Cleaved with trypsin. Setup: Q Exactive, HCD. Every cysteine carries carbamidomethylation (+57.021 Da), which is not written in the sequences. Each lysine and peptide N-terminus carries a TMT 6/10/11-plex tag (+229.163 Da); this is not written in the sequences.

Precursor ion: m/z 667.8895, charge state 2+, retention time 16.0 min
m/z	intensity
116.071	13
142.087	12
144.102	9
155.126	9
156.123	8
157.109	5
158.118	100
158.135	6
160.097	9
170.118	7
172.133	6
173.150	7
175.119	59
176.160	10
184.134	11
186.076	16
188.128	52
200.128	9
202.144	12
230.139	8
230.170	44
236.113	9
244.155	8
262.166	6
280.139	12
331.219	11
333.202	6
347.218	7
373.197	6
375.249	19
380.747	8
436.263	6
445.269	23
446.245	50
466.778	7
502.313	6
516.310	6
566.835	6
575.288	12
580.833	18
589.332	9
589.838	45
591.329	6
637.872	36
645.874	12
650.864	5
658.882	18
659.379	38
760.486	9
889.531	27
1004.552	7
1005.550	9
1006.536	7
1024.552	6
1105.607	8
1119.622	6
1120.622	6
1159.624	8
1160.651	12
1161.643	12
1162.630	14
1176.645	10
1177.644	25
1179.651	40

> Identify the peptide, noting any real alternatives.
TDEKVER 98%

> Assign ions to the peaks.
mz,ion
175.119,y1
760.486,y4
380.747,y4(2+)
889.531,y5
445.269,y5(2+)
1004.552,y6
331.219,b1
446.245,b2
575.288,b3
466.778,b4(2+)
516.310,b5(2+)
1160.651,b6
580.833,b6(2+)
157.109,y1-H2O
436.263,y5-H2O(2+)
658.882,precursor-H2O(2+)
659.379,precursor-NH3(2+)
230.170,whole tag

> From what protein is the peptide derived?
Microsomal glutathione S-transferase 1 (Mgst1, Q91VS7), residues 65 to 71.

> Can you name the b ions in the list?
b1, b2, b3, b4, b5 and b6.

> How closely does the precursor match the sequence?
Against the calculated m/z of 667.8876, the error is +2.8 ppm.